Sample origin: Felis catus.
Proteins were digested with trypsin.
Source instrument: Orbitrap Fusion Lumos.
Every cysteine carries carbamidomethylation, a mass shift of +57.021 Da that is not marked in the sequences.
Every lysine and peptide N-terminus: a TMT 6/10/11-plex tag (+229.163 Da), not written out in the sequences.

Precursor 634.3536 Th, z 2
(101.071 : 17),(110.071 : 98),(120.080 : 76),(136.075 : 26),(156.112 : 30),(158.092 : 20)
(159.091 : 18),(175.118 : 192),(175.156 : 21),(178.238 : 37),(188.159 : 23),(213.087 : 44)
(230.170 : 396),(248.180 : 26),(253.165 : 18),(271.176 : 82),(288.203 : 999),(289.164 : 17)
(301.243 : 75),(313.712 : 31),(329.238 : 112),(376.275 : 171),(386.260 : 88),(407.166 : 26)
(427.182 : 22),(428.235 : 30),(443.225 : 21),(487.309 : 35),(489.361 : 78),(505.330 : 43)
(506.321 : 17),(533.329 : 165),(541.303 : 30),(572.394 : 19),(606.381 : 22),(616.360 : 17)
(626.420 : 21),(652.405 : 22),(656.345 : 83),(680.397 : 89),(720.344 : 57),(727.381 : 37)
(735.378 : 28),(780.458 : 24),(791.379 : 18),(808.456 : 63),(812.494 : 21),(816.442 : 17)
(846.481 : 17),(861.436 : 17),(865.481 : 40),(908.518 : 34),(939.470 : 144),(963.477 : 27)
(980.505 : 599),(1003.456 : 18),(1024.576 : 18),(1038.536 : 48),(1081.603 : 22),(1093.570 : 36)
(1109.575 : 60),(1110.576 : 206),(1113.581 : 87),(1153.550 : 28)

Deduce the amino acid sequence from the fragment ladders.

The precursor sits at m/z 634.3536 with charge 2+, so the neutral mass is 1266.693 Da.

y fragments, read from the C-terminus, starting with one water and one proton (19.018):
y1 175.118: +156.100 = R
y2 288.203: +113.085 = L/I
y? 735.378: +447.175 = a gap that this step does not resolve
y? 939.470: +204.092 = a mass that would fit F + G
MH+ - last y ion: 328.23 = V with the terminal +229.16

The b-ion series, read from the N-terminus, with a start of 1.007 (one proton):
b1 329.238: +328.231 = V with the terminal +229.16
b2 386.260: +57.022 = G
b3 533.329: +147.069 = F
b4 680.397: +147.068 = F
b5 808.456: +128.059 = Q
b6 865.481: +57.025 = G
b7 980.505: +115.024 = D
From the final b ion to the full peptide (MH+, water subtracted): 269.18 = a mass that would fit L/I + R

With a calculated mass of 1266.692 Da, VGFFQGDIR is the matched peptide. These steps cannot tell L from I.

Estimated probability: 0.99
Annotation: 101.071 (Q immonium); 120.080 (F immonium); 158.092 (y1-NH3); 175.118 (y1); 230.170 (tag ion); 271.176 (y2-NH3); 288.203 (y2); 301.243 (a1); 329.238 (b1); 386.260 (b2); 443.225 (y4-NH3); 505.330 (a3); 533.329 (b3); 652.405 (a4); 680.397 (b4); 735.378 (y6); 780.458 (a5); 808.456 (b5); 865.481 (b6); 939.470 (y8); 963.477 (b7-NH3); 980.505 (b7)